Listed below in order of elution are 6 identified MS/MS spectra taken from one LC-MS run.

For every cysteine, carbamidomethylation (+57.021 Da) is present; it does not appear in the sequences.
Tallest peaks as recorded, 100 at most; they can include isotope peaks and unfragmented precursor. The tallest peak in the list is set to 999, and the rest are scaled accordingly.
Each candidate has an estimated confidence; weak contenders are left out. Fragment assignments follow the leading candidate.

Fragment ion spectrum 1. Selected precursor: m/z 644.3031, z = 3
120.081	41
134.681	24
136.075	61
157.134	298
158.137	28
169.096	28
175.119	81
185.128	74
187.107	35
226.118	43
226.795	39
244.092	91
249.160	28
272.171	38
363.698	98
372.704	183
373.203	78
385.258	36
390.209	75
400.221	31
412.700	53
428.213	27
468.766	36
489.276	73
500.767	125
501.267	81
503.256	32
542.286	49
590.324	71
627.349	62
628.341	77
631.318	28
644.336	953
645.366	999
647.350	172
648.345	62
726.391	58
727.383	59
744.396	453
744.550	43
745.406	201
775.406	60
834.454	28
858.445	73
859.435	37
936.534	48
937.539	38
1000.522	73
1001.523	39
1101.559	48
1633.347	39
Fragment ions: [(175.119, "y1"), (390.209, "y3"), (489.276, "y4"), (590.324, "y5"), (647.350, "y6"), (744.396, "y7"), (372.704, "y7^2"), (858.445, "y8"), (185.128, "b2"), (428.213, "b5"), (726.391, "y7-18"), (727.383, "y7-17"), (363.698, "y7-18^2"), (157.134, "a2"), (400.221, "a5"), (244.092, "internal N(deam)GA"), (158.137, "a2 M+1"), (373.203, "y7^2 M+1"), (745.406, "y7 M+1")]
First choice: AIN(deam)GALECDGANPGTVNTR (prob. 0.90)

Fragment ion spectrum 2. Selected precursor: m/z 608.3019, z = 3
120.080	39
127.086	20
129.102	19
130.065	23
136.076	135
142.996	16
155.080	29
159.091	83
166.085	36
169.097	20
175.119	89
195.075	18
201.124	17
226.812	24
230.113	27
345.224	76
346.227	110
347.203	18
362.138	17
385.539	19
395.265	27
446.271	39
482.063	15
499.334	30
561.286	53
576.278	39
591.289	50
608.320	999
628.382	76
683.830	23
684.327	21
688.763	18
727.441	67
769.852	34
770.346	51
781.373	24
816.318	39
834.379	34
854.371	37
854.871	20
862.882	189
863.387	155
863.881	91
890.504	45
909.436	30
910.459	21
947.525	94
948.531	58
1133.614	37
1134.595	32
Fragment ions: [(499.334, "y4"), (628.382, "y5"), (727.441, "y6"), (890.504, "y7"), (947.525, "y8"), (1133.614, "y9"), (230.113, "b2"), (129.102, "y1-18"), (136.076, "imm. Y"), (159.091, "imm. W"), (948.531, "y8 M+1")]
First choice: TQDGSEAWGYVEVRPK isolated at M+1 (prob. 0.90)

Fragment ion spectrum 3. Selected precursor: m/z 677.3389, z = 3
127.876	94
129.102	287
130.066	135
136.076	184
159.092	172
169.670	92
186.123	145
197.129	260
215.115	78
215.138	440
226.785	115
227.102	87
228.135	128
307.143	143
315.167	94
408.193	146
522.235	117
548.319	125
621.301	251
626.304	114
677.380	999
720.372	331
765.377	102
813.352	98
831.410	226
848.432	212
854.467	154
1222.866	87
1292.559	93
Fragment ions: [(307.143, "y2"), (408.193, "y3"), (522.235, "y4"), (621.301, "y5"), (720.372, "y6"), (848.432, "y7"), (129.102, "y1-18"), (831.410, "y7-17"), (765.377, "b7-18"), (215.138, "a2"), (186.123, "internal GK"), (227.102, "internal PE"), (228.135, "internal VQ"), (315.167, "internal EGK"), (159.092, "imm. W")]
First choice: EIEGKPEWNVQVVNTCK (prob. 0.90)

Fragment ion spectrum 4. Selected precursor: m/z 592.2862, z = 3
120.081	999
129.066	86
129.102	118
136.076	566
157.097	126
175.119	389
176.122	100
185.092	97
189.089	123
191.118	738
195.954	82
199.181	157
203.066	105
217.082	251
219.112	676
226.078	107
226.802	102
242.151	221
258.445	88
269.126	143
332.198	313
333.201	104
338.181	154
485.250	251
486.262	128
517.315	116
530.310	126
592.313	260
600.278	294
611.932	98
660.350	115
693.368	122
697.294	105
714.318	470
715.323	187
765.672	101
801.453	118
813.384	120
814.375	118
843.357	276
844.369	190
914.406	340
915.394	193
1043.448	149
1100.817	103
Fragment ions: [(175.119, "y1"), (338.181, "y2"), (485.250, "y3"), (600.278, "y4"), (714.318, "y5"), (843.357, "y6"), (914.406, "y7"), (1043.448, "y8"), (219.112, "b2"), (332.198, "b3"), (697.294, "y5-17"), (191.118, "a2"), (129.066, "internal AG"), (189.089, "internal SE-28"), (217.082, "internal SE"), (242.151, "internal IAG"), (120.081, "imm. F"), (136.076, "imm. Y"), (176.122, "y1 M+1"), (333.201, "b3 M+1"), (715.323, "y5 M+1")]
First choice: AFIIAGASEAENDFYR isolated at M+1 (prob. 0.99)

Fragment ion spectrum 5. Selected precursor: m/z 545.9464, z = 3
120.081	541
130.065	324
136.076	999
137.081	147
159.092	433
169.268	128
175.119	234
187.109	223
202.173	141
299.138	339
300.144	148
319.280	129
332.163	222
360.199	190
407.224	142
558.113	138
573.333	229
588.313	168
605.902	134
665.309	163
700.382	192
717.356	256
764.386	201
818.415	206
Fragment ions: [(175.119, "y1"), (360.199, "y3"), (588.313, "y5"), (717.356, "y6"), (818.415, "y7"), (332.163, "b3"), (159.092, "imm. W")]
First choice: M(ox)AILSVWTEVEGQR isolated at M+1 (prob. 0.85)

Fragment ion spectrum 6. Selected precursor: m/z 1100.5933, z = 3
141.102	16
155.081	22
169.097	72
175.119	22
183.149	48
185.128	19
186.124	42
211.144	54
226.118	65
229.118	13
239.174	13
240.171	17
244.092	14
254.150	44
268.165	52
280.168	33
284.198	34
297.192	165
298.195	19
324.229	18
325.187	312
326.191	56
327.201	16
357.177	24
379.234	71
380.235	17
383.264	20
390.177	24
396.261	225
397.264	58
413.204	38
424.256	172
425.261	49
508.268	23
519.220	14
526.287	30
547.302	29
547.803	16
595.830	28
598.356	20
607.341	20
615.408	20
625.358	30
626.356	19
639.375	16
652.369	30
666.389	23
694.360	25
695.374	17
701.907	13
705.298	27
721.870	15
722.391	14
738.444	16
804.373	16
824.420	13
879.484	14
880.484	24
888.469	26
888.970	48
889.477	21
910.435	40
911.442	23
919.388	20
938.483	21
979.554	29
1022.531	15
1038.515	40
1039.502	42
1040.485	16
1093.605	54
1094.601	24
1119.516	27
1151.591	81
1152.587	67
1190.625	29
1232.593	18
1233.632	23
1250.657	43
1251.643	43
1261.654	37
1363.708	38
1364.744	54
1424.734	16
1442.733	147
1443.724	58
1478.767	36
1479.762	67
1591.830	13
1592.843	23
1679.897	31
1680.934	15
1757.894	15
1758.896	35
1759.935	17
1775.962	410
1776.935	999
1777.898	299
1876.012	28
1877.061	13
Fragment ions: [(390.177, "y3"), (519.220, "y4"), (705.298, "y5"), (804.373, "y6"), (919.388, "y7"), (1119.516, "y9"), (1232.593, "y10"), (1442.733, "y12"), (721.870, "y12^2"), (185.128, "b2"), (284.198, "b3"), (383.264, "b4"), (598.356, "b6"), (880.484, "b9"), (979.554, "b10"), (1093.605, "b11"), (1424.734, "y12-18"), (1094.601, "b11 M+1")]
First choice: LAVVQSPNAVNPLVLDQVPLLTVDVWEHAY (prob. 0.90)

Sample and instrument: The sample was taken from Olea europaea subsp. europaea. The study develops a workflow to analyse proteins and metabolites secreted by olive embryogenic cultures into their liquid conditioned medium, to explore factors affecting somatic embryogenesis competence. Secreted proteins were concentrated by lyophilization, precipitated, and identified by LC-MS/MS, while metabolites were profiled by NMR against fresh control medium. The sample: strain: cultivar Galega vulgar, embryogenic line; material: conditioned culture medium (secretome). For digestion, trypsin was used. Instrument | Orbitrap Exploris 240.